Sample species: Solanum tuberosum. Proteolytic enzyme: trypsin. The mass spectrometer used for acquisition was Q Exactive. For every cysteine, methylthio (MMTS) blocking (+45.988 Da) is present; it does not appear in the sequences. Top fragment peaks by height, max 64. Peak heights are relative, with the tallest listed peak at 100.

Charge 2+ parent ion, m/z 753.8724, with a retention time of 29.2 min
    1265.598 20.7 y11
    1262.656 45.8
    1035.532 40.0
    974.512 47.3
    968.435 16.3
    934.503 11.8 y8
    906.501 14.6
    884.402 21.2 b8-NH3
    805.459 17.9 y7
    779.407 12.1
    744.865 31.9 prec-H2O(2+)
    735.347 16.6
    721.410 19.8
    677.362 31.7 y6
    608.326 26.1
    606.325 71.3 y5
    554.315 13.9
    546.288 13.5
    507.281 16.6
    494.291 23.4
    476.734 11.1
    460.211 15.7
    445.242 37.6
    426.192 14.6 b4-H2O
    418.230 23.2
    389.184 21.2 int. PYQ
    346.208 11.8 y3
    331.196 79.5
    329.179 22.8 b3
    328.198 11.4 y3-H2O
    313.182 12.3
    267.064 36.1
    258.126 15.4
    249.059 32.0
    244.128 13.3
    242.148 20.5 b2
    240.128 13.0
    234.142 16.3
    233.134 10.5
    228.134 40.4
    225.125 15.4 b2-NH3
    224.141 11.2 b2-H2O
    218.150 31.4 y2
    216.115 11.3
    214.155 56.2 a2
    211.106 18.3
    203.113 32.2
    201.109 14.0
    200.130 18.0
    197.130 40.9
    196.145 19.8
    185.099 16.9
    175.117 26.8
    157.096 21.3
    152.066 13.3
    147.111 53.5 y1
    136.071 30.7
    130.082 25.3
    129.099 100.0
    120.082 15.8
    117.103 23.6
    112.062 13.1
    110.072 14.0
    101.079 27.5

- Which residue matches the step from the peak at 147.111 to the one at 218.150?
  A gap of 71.039 fits alanine (A), residue mass 71.037.

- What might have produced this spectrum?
  QLSDEEKAPYQAK
Confidence: almost certain

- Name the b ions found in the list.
  b2 and b3.

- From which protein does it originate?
  HMG box domain-containing protein (KY290_016105, A0ABQ7VWH0), residues 77 to 89; the same sequence is also encoded elsewhere (other genes: 1).